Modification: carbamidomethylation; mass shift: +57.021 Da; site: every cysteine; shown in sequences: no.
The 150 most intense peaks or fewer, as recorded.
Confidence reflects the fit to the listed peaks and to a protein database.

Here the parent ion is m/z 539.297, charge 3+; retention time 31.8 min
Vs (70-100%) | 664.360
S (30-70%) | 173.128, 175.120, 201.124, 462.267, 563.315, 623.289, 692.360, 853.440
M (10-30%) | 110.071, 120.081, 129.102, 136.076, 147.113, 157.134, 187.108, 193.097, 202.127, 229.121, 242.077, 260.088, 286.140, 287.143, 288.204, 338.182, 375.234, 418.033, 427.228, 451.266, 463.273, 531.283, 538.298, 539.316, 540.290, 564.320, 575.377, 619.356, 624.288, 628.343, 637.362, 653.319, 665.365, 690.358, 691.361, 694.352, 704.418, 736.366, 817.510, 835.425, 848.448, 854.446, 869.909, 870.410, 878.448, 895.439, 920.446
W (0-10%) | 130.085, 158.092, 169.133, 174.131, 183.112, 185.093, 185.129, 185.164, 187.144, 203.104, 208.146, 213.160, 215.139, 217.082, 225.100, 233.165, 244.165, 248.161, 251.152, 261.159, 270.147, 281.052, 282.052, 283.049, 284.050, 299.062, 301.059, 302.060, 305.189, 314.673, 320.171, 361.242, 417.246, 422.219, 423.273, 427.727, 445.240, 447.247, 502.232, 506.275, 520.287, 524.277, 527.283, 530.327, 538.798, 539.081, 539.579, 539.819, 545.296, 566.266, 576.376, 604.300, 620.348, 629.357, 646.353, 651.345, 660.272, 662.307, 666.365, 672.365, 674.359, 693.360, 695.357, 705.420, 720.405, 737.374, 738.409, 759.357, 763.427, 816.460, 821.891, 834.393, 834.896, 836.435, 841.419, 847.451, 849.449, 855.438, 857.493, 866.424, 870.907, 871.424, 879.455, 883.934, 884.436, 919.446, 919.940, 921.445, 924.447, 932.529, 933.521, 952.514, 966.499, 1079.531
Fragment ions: 175.120 is y1, 288.204 is y2, 375.234 is y3, 462.267 is y4, 563.315 is y5, 664.360 is y6, 763.427 is y7, 878.448 is y8, 201.124 is b2, 338.182 is b3, 451.266 is b4, 637.362 is b6, 738.409 is b7, 853.440 is b8, 427.228 is b8++, 952.514 is b9, 527.283 is b10++, 158.092 is y1-NH3, 445.240 is y4-NH3, 545.296 is y5-H2O, 646.353 is y6-H2O, 531.283 is y10-NH3++, 183.112 is b2-H2O, 320.171 is b3-H2O, 520.287 is b5-H2O, 619.356 is b6-H2O, 720.405 is b7-H2O, 835.425 is b8-H2O, 173.128 is a2, 423.273 is a4, 185.093 is internal-TT-H2O, 187.108 is internal-SV, 203.104 is internal-TT, 217.082 is internal-TD, 225.100 is internal-SH, 251.152 is internal-HL, 110.071 is imm(H), 174.131 is a2 isotope, 202.127 is b2 isotope, 427.727 is b8++ isotope, 463.273 is y4 isotope, 564.320 is y5 isotope, 665.365 is y6 isotope, 666.365 is y6 2nd isotope, 836.435 is b8-H2O isotope, 854.446 is b8 isotope, 879.455 is y8 isotope
Interpretation: LSHLSVTDVTTSSLR
Assignment confidence: 99%
Elemental formula: C68H118N20O25
Calculated mass: 1614.8577 Da
Backbone bonds with an ion: 12 of 14

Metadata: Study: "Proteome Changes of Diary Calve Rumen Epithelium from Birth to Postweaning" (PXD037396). Organism of origin: Bos taurus. Sample conditions: strain: Holstein; material: rumen epithelium. Protease: trypsin. Fragment spectra were generated by HCD and measured on Q Exactive HF.